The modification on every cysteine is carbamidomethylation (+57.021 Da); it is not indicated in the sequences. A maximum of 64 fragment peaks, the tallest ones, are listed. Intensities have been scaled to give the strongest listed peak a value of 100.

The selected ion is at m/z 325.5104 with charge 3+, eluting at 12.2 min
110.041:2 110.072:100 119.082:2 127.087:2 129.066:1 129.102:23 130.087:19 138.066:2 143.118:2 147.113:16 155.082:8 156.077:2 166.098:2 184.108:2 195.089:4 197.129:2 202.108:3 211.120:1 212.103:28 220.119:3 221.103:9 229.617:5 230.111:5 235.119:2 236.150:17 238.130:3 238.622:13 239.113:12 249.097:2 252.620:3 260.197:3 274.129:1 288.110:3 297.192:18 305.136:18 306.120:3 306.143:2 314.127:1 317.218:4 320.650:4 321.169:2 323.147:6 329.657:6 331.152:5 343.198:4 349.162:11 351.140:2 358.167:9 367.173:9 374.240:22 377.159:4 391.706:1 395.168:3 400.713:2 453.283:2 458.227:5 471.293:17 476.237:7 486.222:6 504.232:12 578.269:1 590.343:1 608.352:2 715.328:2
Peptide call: HTQHPGGLK
Confidence: 99%
Molecular formula: C42H67N15O12 | Calculated mass: 973.5094 Da | Error: +0.0 ppm | Protein: Large ribosomal subunit protein uL13 (rplM, A0AAP3YJ19) | Organism: Bacillus amyloliquefaciens | Precursor neutral mass: 973.509 Da | Stretches of unproven order: H1-T2
Ion assignments: 110.072 is Imm-H | 127.087 is internal PG-CO | 129.102 is y_1-H2O | 130.087 is y_1-NH3 | 147.113 is y_1 | 155.082 is internal PG | 211.120 is a_2 | 212.103 is internal PGG | 221.103 is b_2-H2O | 235.119 is internal HP | 236.150 is y_5^2 | 239.113 is b_2 | 252.620 is b_4^2 | 260.197 is y_2 | 317.218 is y_3 | 320.650 is b_6-H2O^2 | 329.657 is b_6^2 | 349.162 is b_3-H2O | 358.167 is b_7^2 | 367.173 is b_3 | 374.240 is y_4 | 471.293 is y_5 | 476.237 is a_4 | 486.222 is b_4-H2O | 504.232 is b_4 | 608.352 is y_6 | 715.328 is b_7

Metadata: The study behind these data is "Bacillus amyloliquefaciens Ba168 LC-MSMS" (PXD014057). Material from Bacillus amyloliquefaciens was analysed. The sample: strain: Ba168 (CGMCC 6462); material: culture supernatant proteins; medium: inorganic nitrogen medium (glucose, ammonium sulfate); time: 72 h; extract: ammonium sulfate precipitate, tryptic digest. The sample was digested using trypsin. Tandem mass spectra were obtained on Q Exactive.